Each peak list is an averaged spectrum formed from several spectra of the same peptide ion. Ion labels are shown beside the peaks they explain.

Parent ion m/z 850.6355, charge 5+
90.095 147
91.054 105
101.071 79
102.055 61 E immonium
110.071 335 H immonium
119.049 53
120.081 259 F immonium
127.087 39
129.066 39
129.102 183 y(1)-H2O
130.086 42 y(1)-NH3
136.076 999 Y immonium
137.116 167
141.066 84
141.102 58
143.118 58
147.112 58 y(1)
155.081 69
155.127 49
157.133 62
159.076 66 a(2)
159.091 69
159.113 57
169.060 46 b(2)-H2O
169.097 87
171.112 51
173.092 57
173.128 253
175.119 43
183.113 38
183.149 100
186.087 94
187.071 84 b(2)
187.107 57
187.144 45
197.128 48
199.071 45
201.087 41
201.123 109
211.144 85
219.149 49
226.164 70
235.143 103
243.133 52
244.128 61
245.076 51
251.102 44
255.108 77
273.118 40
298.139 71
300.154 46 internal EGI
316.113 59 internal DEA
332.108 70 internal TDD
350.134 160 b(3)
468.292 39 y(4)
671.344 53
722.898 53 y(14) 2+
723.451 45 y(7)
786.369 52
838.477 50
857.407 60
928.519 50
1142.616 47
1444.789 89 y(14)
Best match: ADYVSITDDEALEAFKTLC[+57.0215]LHEGIIPALESSHALAHALK
Probability: 60%
Competing matches: none

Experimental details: This one is from Escherichia coli. For these spectra the fragmentation method was HCD.